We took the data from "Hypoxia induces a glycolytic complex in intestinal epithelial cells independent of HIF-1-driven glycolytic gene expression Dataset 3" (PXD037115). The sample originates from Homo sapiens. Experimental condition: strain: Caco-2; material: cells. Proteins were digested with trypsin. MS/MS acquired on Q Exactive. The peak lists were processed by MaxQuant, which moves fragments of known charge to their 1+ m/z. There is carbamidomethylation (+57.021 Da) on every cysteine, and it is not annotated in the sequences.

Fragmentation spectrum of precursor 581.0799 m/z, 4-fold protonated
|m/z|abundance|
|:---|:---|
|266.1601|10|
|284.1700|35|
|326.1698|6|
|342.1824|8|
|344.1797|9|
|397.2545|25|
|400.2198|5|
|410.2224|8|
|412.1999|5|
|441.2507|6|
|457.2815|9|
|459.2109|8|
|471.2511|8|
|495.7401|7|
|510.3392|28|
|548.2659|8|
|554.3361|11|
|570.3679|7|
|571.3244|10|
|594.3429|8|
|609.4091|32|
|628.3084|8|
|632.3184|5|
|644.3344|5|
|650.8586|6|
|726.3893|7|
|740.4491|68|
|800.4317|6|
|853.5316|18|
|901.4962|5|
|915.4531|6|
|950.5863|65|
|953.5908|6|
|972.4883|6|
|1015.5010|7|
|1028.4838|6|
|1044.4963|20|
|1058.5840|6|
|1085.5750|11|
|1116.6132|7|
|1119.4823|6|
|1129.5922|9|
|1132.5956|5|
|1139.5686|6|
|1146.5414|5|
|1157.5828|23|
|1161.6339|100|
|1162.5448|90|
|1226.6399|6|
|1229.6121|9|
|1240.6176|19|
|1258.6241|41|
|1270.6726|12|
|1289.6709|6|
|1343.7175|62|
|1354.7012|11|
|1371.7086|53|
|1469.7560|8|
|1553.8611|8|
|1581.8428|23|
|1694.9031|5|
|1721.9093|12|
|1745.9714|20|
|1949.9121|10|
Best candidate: TLEDGKKEAAASGLPLMVIIHK
Probability correct: 0.99
Modified residues: none; Formula: C103H177N27O31S; Explained intensity: 53%; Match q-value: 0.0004; Taxon: Homo sapiens; Order not fixed by the main ion series: T1-E3, G5-K6, K7-A9, A10-G13, H21-K22
Peak identities: y6 at 740.4491, y8 at 950.5863, a14 at 1343.7175, b14 at 1371.7086, b13 at 1258.6241, y2 at 284.1700, y5 at 609.4091, y4 at 510.3392, y3 at 397.2545, b16 at 1581.8428, b13-H2O at 1240.6176, y7 at 853.5316, internal PLMVI at 554.3361, b14-NH3 at 1354.7012, y2-H2O at 266.1601, b3 at 344.1797, internal LMVI at 457.2815, b4 at 459.2109, internal PLM at 342.1824, internal PLMV at 441.2507, b3-H2O at 326.1698, b9 at 972.4883, internal KEAA at 400.2198, b6 at 644.3344